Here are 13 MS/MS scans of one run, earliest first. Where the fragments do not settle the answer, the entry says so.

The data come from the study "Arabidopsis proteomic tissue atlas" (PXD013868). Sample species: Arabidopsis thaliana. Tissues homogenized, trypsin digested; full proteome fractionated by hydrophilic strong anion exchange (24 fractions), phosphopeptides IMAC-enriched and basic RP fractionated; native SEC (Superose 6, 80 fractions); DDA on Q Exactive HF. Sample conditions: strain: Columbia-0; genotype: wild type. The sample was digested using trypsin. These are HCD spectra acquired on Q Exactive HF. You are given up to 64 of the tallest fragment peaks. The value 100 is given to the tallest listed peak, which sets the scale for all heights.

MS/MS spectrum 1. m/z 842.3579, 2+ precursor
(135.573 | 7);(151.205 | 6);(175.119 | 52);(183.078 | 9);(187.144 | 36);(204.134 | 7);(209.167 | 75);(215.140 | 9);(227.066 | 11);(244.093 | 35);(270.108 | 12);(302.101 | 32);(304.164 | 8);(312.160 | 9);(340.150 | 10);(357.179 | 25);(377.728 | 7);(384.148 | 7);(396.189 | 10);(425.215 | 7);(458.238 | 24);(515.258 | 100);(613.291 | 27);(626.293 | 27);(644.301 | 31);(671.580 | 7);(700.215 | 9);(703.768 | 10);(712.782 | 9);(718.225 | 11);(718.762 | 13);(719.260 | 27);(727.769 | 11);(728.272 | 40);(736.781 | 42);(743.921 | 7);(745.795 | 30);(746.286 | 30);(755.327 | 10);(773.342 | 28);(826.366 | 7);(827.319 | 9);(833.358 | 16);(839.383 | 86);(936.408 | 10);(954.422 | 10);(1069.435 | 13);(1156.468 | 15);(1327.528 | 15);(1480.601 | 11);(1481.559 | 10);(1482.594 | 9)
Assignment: QDLGNSDDPESTSYR [99%]
Monoisotopic mass: 1682.7020 Da
Measured neutral mass: 1682.701 Da
Residues the ladder does not order: Q1-D2, G4-N5, P9-E10, S11-T12, S13-Y14
Marked peaks:
(135.573 | 7) ?;(151.205 | 6) ?;(175.119 | 52) y1;(183.078 | 9) ?;(187.144 | 36) ?;(204.134 | 7) ?;(209.167 | 75) ?;(215.140 | 9) ?;(227.066 | 11) b2-NH3;(244.093 | 35) b2;(270.108 | 12) ?;(302.101 | 32) ?;(304.164 | 8) ?;(312.160 | 9) ?;(340.150 | 10) b3-NH3;(357.179 | 25) b3;(377.728 | 7) ?;(384.148 | 7) ?;(396.189 | 10) b4-H2O;(425.215 | 7) y3;(458.238 | 24) ?;(515.258 | 100) ?;(613.291 | 27) y5;(626.293 | 27) ?;(644.301 | 31) ?;(671.580 | 7) ?;(700.215 | 9) ?;(703.768 | 10) ?;(712.782 | 9) ?;(718.225 | 11) ?;(718.762 | 13) ?;(719.260 | 27) ?;(727.769 | 11) ?;(728.272 | 40) ?;(736.781 | 42) ?;(743.921 | 7) ?;(745.795 | 30) ?;(746.286 | 30) ?;(755.327 | 10) ?;(773.342 | 28) ?;(826.366 | 7) ?;(827.319 | 9) b8-H2O;(833.358 | 16) p-H2O 2+;(839.383 | 86) y7;(936.408 | 10) y8-H2O;(954.422 | 10) y8;(1069.435 | 13) y9;(1156.468 | 15) y10;(1327.528 | 15) y12;(1480.601 | 11) ?;(1481.559 | 10) ?;(1482.594 | 9) ?

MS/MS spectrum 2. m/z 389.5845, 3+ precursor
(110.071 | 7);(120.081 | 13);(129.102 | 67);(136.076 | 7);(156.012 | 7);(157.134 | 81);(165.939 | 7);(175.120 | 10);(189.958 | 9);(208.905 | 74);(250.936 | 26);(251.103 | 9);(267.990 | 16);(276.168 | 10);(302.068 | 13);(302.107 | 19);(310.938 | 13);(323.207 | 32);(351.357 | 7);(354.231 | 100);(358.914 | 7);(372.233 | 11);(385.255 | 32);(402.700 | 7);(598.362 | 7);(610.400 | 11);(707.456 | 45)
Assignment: AIFKPPKPIR [90%]
Monoisotopic mass: 1165.7335 Da
From protein: glucose-6-phosphate 1-epimerase (At5g57330, A0A178UC08)
Measured neutral mass: 1165.732 Da
Residues the ladder does not order: A1-K4, P6-K7, P8-I9
Marked peaks:
(110.071 | 7) ?;(120.081 | 13) F immonium;(129.102 | 67) ?;(136.076 | 7) ?;(156.012 | 7) ?;(157.134 | 81) a2;(165.939 | 7) ?;(175.120 | 10) y1;(189.958 | 9) ?;(208.905 | 74) ?;(250.936 | 26) ?;(251.103 | 9) ?;(267.990 | 16) ?;(276.168 | 10) internal FK;(302.068 | 13) ?;(302.107 | 19) ?;(310.938 | 13) ?;(323.207 | 32) internal KPP;(351.357 | 7) ?;(354.231 | 100) y6 2+;(358.914 | 7) ?;(372.233 | 11) ?;(385.255 | 32) y3;(402.700 | 7) ?;(598.362 | 7) ?;(610.400 | 11) y5;(707.456 | 45) y6

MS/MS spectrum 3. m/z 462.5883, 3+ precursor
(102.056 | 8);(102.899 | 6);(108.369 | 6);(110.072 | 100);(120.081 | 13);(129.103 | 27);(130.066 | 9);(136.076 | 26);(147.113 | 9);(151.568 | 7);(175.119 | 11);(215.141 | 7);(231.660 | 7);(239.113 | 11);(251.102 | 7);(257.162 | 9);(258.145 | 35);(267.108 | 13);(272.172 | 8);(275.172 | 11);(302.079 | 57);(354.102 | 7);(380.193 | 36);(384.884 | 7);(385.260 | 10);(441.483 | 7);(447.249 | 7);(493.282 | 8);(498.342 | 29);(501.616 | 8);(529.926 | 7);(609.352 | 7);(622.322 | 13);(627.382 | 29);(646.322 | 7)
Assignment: HELLEHELLPR [99%]
Monoisotopic mass: 1384.7463 Da
Measured neutral mass: 1384.743 Da
Residues the ladder does not order: H1-E2
Marked peaks:
(102.056 | 8) E immonium;(102.899 | 6) ?;(108.369 | 6) ?;(110.072 | 100) H immonium;(120.081 | 13) ?;(129.103 | 27) ?;(130.066 | 9) ?;(136.076 | 26) ?;(147.113 | 9) ?;(151.568 | 7) ?;(175.119 | 11) y1;(215.141 | 7) ?;(231.660 | 7) ?;(239.113 | 11) a2;(251.102 | 7) ?;(257.162 | 9) ?;(258.145 | 35) ?;(267.108 | 13) b2;(272.172 | 8) y2;(275.172 | 11) ?;(302.079 | 57) ?;(354.102 | 7) ?;(380.193 | 36) b3;(384.884 | 7) ?;(385.260 | 10) y3;(441.483 | 7) ?;(447.249 | 7) y7 2+;(493.282 | 8) b4;(498.342 | 29) y4;(501.616 | 8) ?;(529.926 | 7) ?;(609.352 | 7) ?;(622.322 | 13) b5;(627.382 | 29) y5;(646.322 | 7) ?

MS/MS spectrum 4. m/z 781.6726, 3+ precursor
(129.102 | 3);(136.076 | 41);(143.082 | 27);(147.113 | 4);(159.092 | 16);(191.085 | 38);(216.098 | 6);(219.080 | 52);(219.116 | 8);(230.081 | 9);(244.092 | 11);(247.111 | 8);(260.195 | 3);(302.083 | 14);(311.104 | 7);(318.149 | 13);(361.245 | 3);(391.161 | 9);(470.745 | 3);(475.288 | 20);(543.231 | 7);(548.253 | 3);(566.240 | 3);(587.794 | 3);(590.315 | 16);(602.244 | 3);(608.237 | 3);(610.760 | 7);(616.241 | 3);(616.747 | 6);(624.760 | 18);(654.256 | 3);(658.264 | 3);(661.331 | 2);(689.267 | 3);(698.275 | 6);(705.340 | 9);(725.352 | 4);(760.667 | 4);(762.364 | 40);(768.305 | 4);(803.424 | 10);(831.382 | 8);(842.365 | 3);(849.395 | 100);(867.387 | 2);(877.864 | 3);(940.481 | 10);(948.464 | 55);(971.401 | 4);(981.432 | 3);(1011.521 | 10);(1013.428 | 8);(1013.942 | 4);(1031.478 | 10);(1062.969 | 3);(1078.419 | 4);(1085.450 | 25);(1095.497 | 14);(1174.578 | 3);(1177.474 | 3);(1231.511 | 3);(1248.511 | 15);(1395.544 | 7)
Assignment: SMVWSHNENYM[Oxidation]VSGDDGGTLK [99%]
Monoisotopic mass: 2341.9943 Da
Measured neutral mass: 2341.996 Da
Residues the ladder does not order: S1-M2, W4-N7
Marked peaks:
(129.102 | 3) y1-H2O;(136.076 | 41) Y immonium;(143.082 | 27) ?;(147.113 | 4) y1;(159.092 | 16) W immonium;(191.085 | 38) a2;(216.098 | 6) internal GGT;(219.080 | 52) b2;(219.116 | 8) internal M[Oxidation]V-CO;(230.081 | 9) ?;(244.092 | 11) internal NE;(247.111 | 8) internal M[Oxidation]V;(260.195 | 3) y2;(302.083 | 14) ?;(311.104 | 7) internal YM[Oxidation];(318.149 | 13) b3;(361.245 | 3) y3;(391.161 | 9) ?;(470.745 | 3) ?;(475.288 | 20) y5;(543.231 | 7) b9 2+;(548.253 | 3) y11 2+;(566.240 | 3) ?;(587.794 | 3) ?;(590.315 | 16) y6;(602.244 | 3) ?;(608.237 | 3) ?;(610.760 | 7) ?;(616.241 | 3) b10-NH3 2+;(616.747 | 6) ?;(624.760 | 18) b10 2+;(654.256 | 3) ?;(658.264 | 3) ?;(661.331 | 2) ?;(689.267 | 3) b11-H2O 2+;(698.275 | 6) b11 2+;(705.340 | 9) y7;(725.352 | 4) ?;(760.667 | 4) ?;(762.364 | 40) y8;(768.305 | 4) ?;(803.424 | 10) ?;(831.382 | 8) y9-H2O;(842.365 | 3) b7;(849.395 | 100) y9;(867.387 | 2) ?;(877.864 | 3) ?;(940.481 | 10) ?;(948.464 | 55) y10;(971.401 | 4) b8;(981.432 | 3) y18-CH4SO 2+;(1011.521 | 10) ?;(1013.428 | 8) y18 2+;(1013.942 | 4) ?;(1031.478 | 10) ?;(1062.969 | 3) y19 2+;(1078.419 | 4) ?;(1085.450 | 25) b9;(1095.497 | 14) y11;(1174.578 | 3) ?;(1177.474 | 3) ?;(1231.511 | 3) ?;(1248.511 | 15) b10;(1395.544 | 7) b11

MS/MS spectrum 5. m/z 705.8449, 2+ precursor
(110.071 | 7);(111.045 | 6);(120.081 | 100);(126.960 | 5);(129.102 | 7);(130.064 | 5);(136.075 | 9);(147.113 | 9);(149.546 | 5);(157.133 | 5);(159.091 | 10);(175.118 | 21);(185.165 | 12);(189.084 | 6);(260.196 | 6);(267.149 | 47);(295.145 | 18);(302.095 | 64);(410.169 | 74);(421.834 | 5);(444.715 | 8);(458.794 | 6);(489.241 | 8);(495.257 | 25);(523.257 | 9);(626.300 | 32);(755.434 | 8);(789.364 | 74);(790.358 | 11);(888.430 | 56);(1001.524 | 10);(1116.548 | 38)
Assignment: FFDIVYHENAR [99%]
Monoisotopic mass: 1409.6728 Da
Measured neutral mass: 1409.675 Da
Residues the ladder does not order: E8-A10
Marked peaks:
(110.071 | 7) H immonium;(111.045 | 6) ?;(120.081 | 100) F immonium;(126.960 | 5) ?;(129.102 | 7) ?;(130.064 | 5) ?;(136.075 | 9) Y immonium;(147.113 | 9) ?;(149.546 | 5) ?;(157.133 | 5) ?;(159.091 | 10) ?;(175.118 | 21) y1;(185.165 | 12) ?;(189.084 | 6) ?;(260.196 | 6) ?;(267.149 | 47) a2;(295.145 | 18) b2;(302.095 | 64) ?;(410.169 | 74) b3;(421.834 | 5) ?;(444.715 | 8) y7 2+;(458.794 | 6) ?;(489.241 | 8) y4;(495.257 | 25) a4;(523.257 | 9) b4;(626.300 | 32) y5;(755.434 | 8) ?;(789.364 | 74) y6;(790.358 | 11) ?;(888.430 | 56) y7;(1001.524 | 10) y8;(1116.548 | 38) y9

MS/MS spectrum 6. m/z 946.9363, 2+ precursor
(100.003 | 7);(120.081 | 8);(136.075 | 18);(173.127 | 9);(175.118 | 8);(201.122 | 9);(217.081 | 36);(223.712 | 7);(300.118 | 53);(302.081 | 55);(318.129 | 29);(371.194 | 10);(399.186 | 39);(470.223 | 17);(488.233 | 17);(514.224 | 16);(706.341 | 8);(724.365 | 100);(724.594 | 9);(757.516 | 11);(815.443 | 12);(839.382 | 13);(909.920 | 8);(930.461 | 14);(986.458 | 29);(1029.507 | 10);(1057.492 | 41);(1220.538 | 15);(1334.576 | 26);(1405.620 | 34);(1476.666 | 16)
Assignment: SETVAANYAFDPLHDDK [99%]
Monoisotopic mass: 1891.8588 Da
Measured neutral mass: 1891.858 Da
Residues the ladder does not order: S1-E2, P12-L13, H14-K17
Marked peaks:
(100.003 | 7) ?;(120.081 | 8) F immonium;(136.075 | 18) Y immonium;(173.127 | 9) internal TV-CO;(175.118 | 8) ?;(201.122 | 9) internal TV;(217.081 | 36) b2;(223.712 | 7) ?;(300.118 | 53) b3-H2O;(302.081 | 55) ?;(318.129 | 29) b3;(371.194 | 10) ?;(399.186 | 39) b4-H2O;(470.223 | 17) b5-H2O;(488.233 | 17) b5;(514.224 | 16) y4;(706.341 | 8) y6-H2O;(724.365 | 100) y6;(724.594 | 9) ?;(757.516 | 11) ?;(815.443 | 12) ?;(839.382 | 13) y7;(909.920 | 8) ?;(930.461 | 14) ?;(986.458 | 29) y8;(1029.507 | 10) ?;(1057.492 | 41) y9;(1220.538 | 15) y10;(1334.576 | 26) y11;(1405.620 | 34) y12;(1476.666 | 16) y13

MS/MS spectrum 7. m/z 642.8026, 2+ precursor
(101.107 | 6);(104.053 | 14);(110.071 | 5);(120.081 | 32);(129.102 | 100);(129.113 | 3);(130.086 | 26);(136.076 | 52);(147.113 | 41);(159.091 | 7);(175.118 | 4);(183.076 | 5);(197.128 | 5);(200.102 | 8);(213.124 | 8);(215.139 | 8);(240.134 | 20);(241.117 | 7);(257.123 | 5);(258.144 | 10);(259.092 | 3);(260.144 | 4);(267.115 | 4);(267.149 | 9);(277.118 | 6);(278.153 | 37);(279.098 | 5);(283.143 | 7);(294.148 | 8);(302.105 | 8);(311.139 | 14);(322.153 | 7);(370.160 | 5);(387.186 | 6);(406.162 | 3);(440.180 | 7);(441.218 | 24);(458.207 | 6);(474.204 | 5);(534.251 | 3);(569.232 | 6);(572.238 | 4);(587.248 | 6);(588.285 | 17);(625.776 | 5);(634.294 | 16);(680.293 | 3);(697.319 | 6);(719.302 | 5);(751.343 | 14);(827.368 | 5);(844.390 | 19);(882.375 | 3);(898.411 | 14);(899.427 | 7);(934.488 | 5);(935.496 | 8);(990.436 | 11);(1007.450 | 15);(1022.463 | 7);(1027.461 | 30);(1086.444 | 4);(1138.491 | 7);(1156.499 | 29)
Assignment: KEEFYFYMK [99%]
Monoisotopic mass: 1283.5896 Da
Measured neutral mass: 1283.591 Da
Residues the ladder does not order: none
Marked peaks:
(101.107 | 6) a1;(104.053 | 14) M immonium;(110.071 | 5) ?;(120.081 | 32) F immonium;(129.102 | 100) y1-H2O;(129.113 | 3) ?;(130.086 | 26) y1-NH3;(136.076 | 52) Y immonium;(147.113 | 41) y1;(159.091 | 7) ?;(175.118 | 4) ?;(183.076 | 5) ?;(197.128 | 5) ?;(200.102 | 8) ?;(213.124 | 8) ?;(215.139 | 8) ?;(240.134 | 20) b2-H2O;(241.117 | 7) b2-NH3;(257.123 | 5) ?;(258.144 | 10) b2;(259.092 | 3) internal EE;(260.144 | 4) y2-H2O;(267.115 | 4) ?;(267.149 | 9) ?;(277.118 | 6) internal EF;(278.153 | 37) y2;(279.098 | 5) ?;(283.143 | 7) internal FY-CO;(294.148 | 8) ?;(302.105 | 8) ?;(311.139 | 14) internal FY;(322.153 | 7) ?;(370.160 | 5) b3-NH3;(387.186 | 6) b3;(406.162 | 3) internal EEF;(440.180 | 7) internal EFY;(441.218 | 24) y3;(458.207 | 6) internal FYF;(474.204 | 5) internal YFY;(534.251 | 3) b4;(569.232 | 6) ?;(572.238 | 4) ?;(587.248 | 6) internal EFYF;(588.285 | 17) y4;(625.776 | 5) ?;(634.294 | 16) p-NH3 2+;(680.293 | 3) b5-NH3;(697.319 | 6) b5;(719.302 | 5) ?;(751.343 | 14) y5;(827.368 | 5) b6-NH3;(844.390 | 19) b6;(882.375 | 3) ?;(898.411 | 14) y6;(899.427 | 7) ?;(934.488 | 5) ?;(935.496 | 8) ?;(990.436 | 11) b7-NH3;(1007.450 | 15) b7;(1022.463 | 7) ?;(1027.461 | 30) y7;(1086.444 | 4) ?;(1138.491 | 7) b8;(1156.499 | 29) y8

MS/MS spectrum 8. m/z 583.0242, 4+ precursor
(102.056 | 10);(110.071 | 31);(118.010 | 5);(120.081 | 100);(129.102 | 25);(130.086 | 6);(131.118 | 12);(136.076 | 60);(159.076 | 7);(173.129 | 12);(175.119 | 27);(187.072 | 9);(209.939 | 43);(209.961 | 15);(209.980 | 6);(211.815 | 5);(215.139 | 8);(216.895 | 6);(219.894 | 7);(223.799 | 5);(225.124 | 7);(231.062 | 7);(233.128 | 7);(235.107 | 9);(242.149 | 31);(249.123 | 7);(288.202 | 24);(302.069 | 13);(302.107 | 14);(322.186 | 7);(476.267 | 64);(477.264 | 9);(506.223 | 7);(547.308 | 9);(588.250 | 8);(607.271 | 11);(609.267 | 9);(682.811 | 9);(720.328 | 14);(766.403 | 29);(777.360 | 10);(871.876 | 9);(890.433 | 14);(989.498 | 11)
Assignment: FDDTHLC[Carbamidomethyl]NTHVVIDDAGMIR [90%]
Monoisotopic mass: 2328.0627 Da
Measured neutral mass: 2328.068 Da
Residues the ladder does not order: F1-V11, G17-M18
Marked peaks:
(102.056 | 10) ?;(110.071 | 31) H immonium;(118.010 | 5) ?;(120.081 | 100) F immonium;(129.102 | 25) ?;(130.086 | 6) ?;(131.118 | 12) ?;(136.076 | 60) ?;(159.076 | 7) internal DA-CO;(173.129 | 12) ?;(175.119 | 27) y1;(187.072 | 9) internal DA;(209.939 | 43) ?;(209.961 | 15) ?;(209.980 | 6) ?;(211.815 | 5) ?;(215.139 | 8) ?;(216.895 | 6) ?;(219.894 | 7) ?;(223.799 | 5) ?;(225.124 | 7) ?;(231.062 | 7) internal DD;(233.128 | 7) ?;(235.107 | 9) a2;(242.149 | 31) ?;(249.123 | 7) ?;(288.202 | 24) y2;(302.069 | 13) ?;(302.107 | 14) ?;(322.186 | 7) ?;(476.267 | 64) y4;(477.264 | 9) ?;(506.223 | 7) ?;(547.308 | 9) y5;(588.250 | 8) ?;(607.271 | 11) ?;(609.267 | 9) ?;(682.811 | 9) ?;(720.328 | 14) b12 2+;(766.403 | 29) ?;(777.360 | 10) y7;(871.876 | 9) ?;(890.433 | 14) y8;(989.498 | 11) y9

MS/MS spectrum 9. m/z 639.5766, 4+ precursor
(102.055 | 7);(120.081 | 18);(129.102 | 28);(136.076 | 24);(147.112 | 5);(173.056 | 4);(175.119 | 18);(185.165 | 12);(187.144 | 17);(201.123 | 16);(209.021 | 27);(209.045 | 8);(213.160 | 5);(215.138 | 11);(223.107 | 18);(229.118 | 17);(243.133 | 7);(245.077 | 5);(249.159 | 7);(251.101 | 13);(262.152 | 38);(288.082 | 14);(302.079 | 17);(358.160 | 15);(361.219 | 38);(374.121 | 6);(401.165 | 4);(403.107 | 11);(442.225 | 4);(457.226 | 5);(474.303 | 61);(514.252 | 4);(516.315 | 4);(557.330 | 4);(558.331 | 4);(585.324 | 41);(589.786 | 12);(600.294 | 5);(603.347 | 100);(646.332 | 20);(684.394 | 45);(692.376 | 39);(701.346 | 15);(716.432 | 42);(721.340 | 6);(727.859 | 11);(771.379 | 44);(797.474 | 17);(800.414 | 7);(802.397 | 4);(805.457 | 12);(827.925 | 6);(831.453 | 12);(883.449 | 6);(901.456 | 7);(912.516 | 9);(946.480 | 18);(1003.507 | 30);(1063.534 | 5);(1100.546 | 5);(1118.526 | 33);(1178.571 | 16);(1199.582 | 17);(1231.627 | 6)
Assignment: ISKNEEVTISYIDEELPYKER [99%]
Monoisotopic mass: 2554.2803 Da
Measured neutral mass: 2554.277 Da
Residues the ladder does not order: I1-S2, K3-E6, P17-E20
Marked peaks:
(102.055 | 7) E immonium;(120.081 | 18) ?;(129.102 | 28) ?;(136.076 | 24) Y immonium;(147.112 | 5) ?;(173.056 | 4) ?;(175.119 | 18) y1;(185.165 | 12) ?;(187.144 | 17) ?;(201.123 | 16) b2;(209.021 | 27) ?;(209.045 | 8) ?;(213.160 | 5) ?;(215.138 | 11) ?;(223.107 | 18) ?;(229.118 | 17) ?;(243.133 | 7) ?;(245.077 | 5) ?;(249.159 | 7) ?;(251.101 | 13) ?;(262.152 | 38) ?;(288.082 | 14) ?;(302.079 | 17) ?;(358.160 | 15) internal EEV;(361.219 | 38) ?;(374.121 | 6) internal DEE;(401.165 | 4) ?;(403.107 | 11) ?;(442.225 | 4) b8-H2O 2+;(457.226 | 5) ?;(474.303 | 61) ?;(514.252 | 4) ?;(516.315 | 4) ?;(557.330 | 4) ?;(558.331 | 4) ?;(585.324 | 41) ?;(589.786 | 12) y9 2+;(600.294 | 5) ?;(603.347 | 100) ?;(646.332 | 20) y10 2+;(684.394 | 45) ?;(692.376 | 39) y5;(701.346 | 15) b6;(716.432 | 42) ?;(721.340 | 6) ?;(727.859 | 11) y11 2+;(771.379 | 44) y12 2+;(797.474 | 17) ?;(800.414 | 7) b7;(802.397 | 4) b14-H2O 2+;(805.457 | 12) y6;(827.925 | 6) y13 2+;(831.453 | 12) ?;(883.449 | 6) b8-H2O;(901.456 | 7) b8;(912.516 | 9) ?;(946.480 | 18) ?;(1003.507 | 30) ?;(1063.534 | 5) y8;(1100.546 | 5) ?;(1118.526 | 33) ?;(1178.571 | 16) y9;(1199.582 | 17) ?;(1231.627 | 6) ?

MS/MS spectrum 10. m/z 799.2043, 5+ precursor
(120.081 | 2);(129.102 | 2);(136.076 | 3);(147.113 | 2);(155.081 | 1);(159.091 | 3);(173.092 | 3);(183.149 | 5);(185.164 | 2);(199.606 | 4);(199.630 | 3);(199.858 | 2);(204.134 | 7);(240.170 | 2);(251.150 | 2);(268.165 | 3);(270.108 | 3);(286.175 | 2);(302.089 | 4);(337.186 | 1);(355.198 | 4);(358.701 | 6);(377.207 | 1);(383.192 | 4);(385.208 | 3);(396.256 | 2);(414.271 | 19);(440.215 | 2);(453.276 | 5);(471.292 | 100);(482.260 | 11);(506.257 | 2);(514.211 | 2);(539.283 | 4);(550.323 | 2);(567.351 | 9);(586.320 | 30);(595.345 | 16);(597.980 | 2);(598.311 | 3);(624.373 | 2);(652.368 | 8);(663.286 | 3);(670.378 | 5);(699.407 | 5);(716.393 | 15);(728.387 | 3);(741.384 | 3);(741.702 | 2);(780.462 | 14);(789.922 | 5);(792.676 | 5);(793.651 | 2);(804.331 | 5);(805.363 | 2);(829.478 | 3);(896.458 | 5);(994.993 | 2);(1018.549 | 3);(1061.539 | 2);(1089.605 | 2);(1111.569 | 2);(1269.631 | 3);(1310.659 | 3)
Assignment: RRIPDLHQNTSIGSTDITDTWEPTEEGLLPLETTR [60%]; something else [40%]
Measured neutral mass: 3990.985 Da
Marked peaks:
(120.081 | 2) ?;(129.102 | 2) ?;(136.076 | 3) ?;(147.113 | 2) ?;(155.081 | 1) ?;(159.091 | 3) W immonium;(173.092 | 3) ?;(183.149 | 5) ?;(185.164 | 2) ?;(199.606 | 4) ?;(199.630 | 3) ?;(199.858 | 2) ?;(204.134 | 7) ?;(240.170 | 2) ?;(251.150 | 2) ?;(268.165 | 3) ?;(270.108 | 3) ?;(286.175 | 2) ?;(302.089 | 4) ?;(337.186 | 1) ?;(355.198 | 4) ?;(358.701 | 6) y6 2+;(377.207 | 1) ?;(383.192 | 4) ?;(385.208 | 3) ?;(396.256 | 2) ?;(414.271 | 19) ?;(440.215 | 2) ?;(453.276 | 5) ?;(471.292 | 100) ?;(482.260 | 11) ?;(506.257 | 2) y4;(514.211 | 2) ?;(539.283 | 4) ?;(550.323 | 2) ?;(567.351 | 9) ?;(586.320 | 30) ?;(595.345 | 16) ?;(597.980 | 2) b16 3+;(598.311 | 3) b16 3+ 13C;(624.373 | 2) ?;(652.368 | 8) ?;(663.286 | 3) ?;(670.378 | 5) ?;(699.407 | 5) ?;(716.393 | 15) y6;(728.387 | 3) y13 2+;(741.384 | 3) b20 3+;(741.702 | 2) ?;(780.462 | 14) ?;(789.922 | 5) ?;(792.676 | 5) ?;(793.651 | 2) ?;(804.331 | 5) ?;(805.363 | 2) ?;(829.478 | 3) y7;(896.458 | 5) b16 2+;(994.993 | 2) ?;(1018.549 | 3) ?;(1061.539 | 2) ?;(1089.605 | 2) ?;(1111.569 | 2) b20 2+;(1269.631 | 3) ?;(1310.659 | 3) ?

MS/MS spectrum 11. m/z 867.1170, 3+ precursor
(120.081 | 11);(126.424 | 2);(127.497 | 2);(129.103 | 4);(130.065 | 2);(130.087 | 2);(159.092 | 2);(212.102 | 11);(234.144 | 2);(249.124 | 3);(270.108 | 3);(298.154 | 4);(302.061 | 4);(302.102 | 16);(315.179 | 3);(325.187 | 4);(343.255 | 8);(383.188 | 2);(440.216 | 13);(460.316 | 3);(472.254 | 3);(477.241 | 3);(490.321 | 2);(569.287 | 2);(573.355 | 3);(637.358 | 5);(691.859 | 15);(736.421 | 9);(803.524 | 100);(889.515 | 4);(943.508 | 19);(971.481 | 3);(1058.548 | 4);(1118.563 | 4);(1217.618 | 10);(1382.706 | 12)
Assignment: WKPTDLETFVPNLDPDGVDLLSK [90%]
Monoisotopic mass: 2598.3217 Da
Measured neutral mass: 2598.329 Da
Residues the ladder does not order: W1-K2, P3-T8, P11-L13, P15-D19, S22-K23
Marked peaks:
(120.081 | 11) F immonium;(126.424 | 2) ?;(127.497 | 2) ?;(129.103 | 4) y1-H2O;(130.065 | 2) ?;(130.087 | 2) y1-NH3;(159.092 | 2) W immonium;(212.102 | 11) ?;(234.144 | 2) y2;(249.124 | 3) ?;(270.108 | 3) internal PDG;(298.154 | 4) b2-NH3;(302.061 | 4) ?;(302.102 | 16) ?;(315.179 | 3) b2;(325.187 | 4) internal PNL;(343.255 | 8) ?;(383.188 | 2) ?;(440.216 | 13) internal PNLD;(460.316 | 3) y4;(472.254 | 3) y9 2+;(477.241 | 3) b8-H2O 2+;(490.321 | 2) ?;(569.287 | 2) ?;(573.355 | 3) ?;(637.358 | 5) ?;(691.859 | 15) y13 2+;(736.421 | 9) ?;(803.524 | 100) ?;(889.515 | 4) ?;(943.508 | 19) y9;(971.481 | 3) b8;(1058.548 | 4) y10;(1118.563 | 4) b9;(1217.618 | 10) b10;(1382.706 | 12) y13

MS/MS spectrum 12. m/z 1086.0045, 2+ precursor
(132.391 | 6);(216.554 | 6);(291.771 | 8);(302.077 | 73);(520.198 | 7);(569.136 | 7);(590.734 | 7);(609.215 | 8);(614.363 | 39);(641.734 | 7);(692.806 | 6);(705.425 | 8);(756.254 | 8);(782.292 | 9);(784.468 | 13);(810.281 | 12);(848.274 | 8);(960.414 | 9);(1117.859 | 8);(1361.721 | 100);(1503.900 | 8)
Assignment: FDSGC[Carbamidomethyl]GWPAFFDGLPGAITR [60%]; something else [40%]
Measured neutral mass: 2169.994 Da
Marked peaks:
(132.391 | 6) ?;(216.554 | 6) ?;(291.771 | 8) ?;(302.077 | 73) ?;(520.198 | 7) ?;(569.136 | 7) ?;(590.734 | 7) ?;(609.215 | 8) ?;(614.363 | 39) y6;(641.734 | 7) ?;(692.806 | 6) ?;(705.425 | 8) ?;(756.254 | 8) ?;(782.292 | 9) a7;(784.468 | 13) y8;(810.281 | 12) b7;(848.274 | 8) ?;(960.414 | 9) ?;(1117.859 | 8) ?;(1361.721 | 100) y13;(1503.900 | 8) ?

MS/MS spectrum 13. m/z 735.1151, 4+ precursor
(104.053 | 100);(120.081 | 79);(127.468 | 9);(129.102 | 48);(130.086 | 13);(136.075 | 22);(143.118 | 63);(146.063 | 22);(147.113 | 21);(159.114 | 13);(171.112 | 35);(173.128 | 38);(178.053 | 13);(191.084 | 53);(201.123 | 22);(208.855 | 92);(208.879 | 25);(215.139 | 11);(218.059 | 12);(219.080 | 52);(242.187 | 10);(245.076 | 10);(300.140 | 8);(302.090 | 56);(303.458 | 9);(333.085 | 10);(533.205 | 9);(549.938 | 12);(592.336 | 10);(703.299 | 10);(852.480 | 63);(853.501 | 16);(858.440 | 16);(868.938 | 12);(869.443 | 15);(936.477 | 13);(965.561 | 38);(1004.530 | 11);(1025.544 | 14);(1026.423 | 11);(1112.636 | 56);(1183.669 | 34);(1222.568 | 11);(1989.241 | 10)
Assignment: MSVDEIRDYIGC[Carbamidomethyl]DSLAFLSFETLKK [90%]
Monoisotopic mass: 2936.4300 Da
Measured neutral mass: 2936.431 Da
Residues the ladder does not order: M1-S2, V3-I10, G11-L15, S19-K24
Marked peaks:
(104.053 | 100) M immonium;(120.081 | 79) F immonium;(127.468 | 9) ?;(129.102 | 48) y1-H2O;(130.086 | 13) y1-NH3;(136.075 | 22) Y immonium;(143.118 | 63) internal IG-CO;(146.063 | 22) ?;(147.113 | 21) y1;(159.114 | 13) ?;(171.112 | 35) internal IG;(173.128 | 38) internal SL-CO;(178.053 | 13) ?;(191.084 | 53) a2;(201.123 | 22) internal SL;(208.855 | 92) ?;(208.879 | 25) ?;(215.139 | 11) internal TL;(218.059 | 12) internal GC[Carbamidomethyl];(219.080 | 52) b2;(242.187 | 10) internal LK;(245.076 | 10) internal DE;(300.140 | 8) b3-H2O;(302.090 | 56) ?;(303.458 | 9) ?;(333.085 | 10) internal GC[Carbamidomethyl]D;(533.205 | 9) ?;(549.938 | 12) ?;(592.336 | 10) y10 2+;(703.299 | 10) ?;(852.480 | 63) y7;(853.501 | 16) ?;(858.440 | 16) y15 2+;(868.938 | 12) ?;(869.443 | 15) ?;(936.477 | 13) ?;(965.561 | 38) y8;(1004.530 | 11) ?;(1025.544 | 14) ?;(1026.423 | 11) ?;(1112.636 | 56) y9;(1183.669 | 34) y10;(1222.568 | 11) b10;(1989.241 | 10) ?